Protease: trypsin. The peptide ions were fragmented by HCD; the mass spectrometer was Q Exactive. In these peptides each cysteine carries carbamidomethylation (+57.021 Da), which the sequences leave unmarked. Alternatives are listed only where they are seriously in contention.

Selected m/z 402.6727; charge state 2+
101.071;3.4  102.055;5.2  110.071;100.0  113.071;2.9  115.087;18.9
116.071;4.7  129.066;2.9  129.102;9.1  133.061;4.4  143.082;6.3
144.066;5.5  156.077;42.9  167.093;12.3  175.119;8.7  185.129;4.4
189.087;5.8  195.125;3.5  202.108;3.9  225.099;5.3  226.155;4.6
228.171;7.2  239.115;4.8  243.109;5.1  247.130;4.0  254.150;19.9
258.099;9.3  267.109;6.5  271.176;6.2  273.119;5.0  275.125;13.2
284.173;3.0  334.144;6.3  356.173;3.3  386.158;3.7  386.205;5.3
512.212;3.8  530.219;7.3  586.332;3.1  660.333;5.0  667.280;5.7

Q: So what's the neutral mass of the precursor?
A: 803.331 Da, which is the difference m/z − 1.00728 multiplied by 2.

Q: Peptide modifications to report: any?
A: No reportable modification.

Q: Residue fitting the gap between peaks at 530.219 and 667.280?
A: Observed 137.061, residue mass 137.059, matched to histidine (H).

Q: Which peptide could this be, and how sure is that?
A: HHEASSH
Certainty: 0.95

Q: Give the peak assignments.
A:
- 110.071: imm(H)
- 156.077: y1
- 275.125: b2
- 530.219: y5
- 267.109: HE internal
- 334.144: y6^2+
- 667.280: y6
- 225.099: y2-18
- 102.055: imm(E)
- 243.109: y2
- 239.115: HE-28 internal
- 247.130: a2
- 512.212: y5-18
- 386.158: b3-18